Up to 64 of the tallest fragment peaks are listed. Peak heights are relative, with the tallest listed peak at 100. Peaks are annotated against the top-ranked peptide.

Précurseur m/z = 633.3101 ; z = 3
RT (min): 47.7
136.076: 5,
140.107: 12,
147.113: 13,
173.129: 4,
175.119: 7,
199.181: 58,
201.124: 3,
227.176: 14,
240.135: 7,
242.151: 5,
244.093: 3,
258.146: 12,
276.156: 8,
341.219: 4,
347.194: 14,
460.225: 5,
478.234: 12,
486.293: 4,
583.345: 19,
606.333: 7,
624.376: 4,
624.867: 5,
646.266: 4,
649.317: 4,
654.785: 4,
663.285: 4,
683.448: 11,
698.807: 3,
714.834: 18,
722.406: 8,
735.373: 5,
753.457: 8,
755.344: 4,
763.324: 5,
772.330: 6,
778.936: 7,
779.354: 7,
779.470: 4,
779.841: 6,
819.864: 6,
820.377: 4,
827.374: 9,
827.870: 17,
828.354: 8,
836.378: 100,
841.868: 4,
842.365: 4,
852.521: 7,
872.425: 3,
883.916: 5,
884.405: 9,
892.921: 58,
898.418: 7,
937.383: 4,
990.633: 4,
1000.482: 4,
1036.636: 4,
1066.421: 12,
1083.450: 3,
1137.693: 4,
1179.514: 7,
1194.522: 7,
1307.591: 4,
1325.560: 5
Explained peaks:
ion	m/z
y13++	836.378
a2	199.181
y14++	892.921
y11++	714.834
y13-NH3++	827.870
y3	347.194
b2	227.176
y1	147.113
y4	478.234
y2-H2O	258.146
y13-H2O++	827.374
y14-NH3++	884.405
y2	276.156
y12++	779.354
y5	606.333
imm. Y	136.076
y14-H2O++	883.916
y6	735.373
y4-H2O	460.225
y10++	649.317
b8	1000.482
b3	341.219
internal NE	244.093
b7	872.425
First choice: ILNEMRDQYEKMAEK
Confidence: 99%
Not ruled out: none found
Chemical formula: C80H132N22O27S2
Calculated monoisotopic mass: 1896.9074 Da
Cleavages seen: 13 of 14
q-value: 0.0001
Order not fixed by the main ion series: R6-D7

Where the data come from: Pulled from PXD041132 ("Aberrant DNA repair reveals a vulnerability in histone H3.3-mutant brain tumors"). Sample organism: Homo sapiens. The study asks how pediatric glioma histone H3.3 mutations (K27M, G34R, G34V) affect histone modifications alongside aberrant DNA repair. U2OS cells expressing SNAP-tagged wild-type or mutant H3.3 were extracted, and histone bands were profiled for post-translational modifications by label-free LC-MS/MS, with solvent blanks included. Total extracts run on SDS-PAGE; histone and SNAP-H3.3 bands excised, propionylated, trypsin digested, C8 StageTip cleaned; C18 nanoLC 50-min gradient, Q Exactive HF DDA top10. Protease used: trypsin. The instrument was Q Exactive HF, and the fragmentation method was HCD.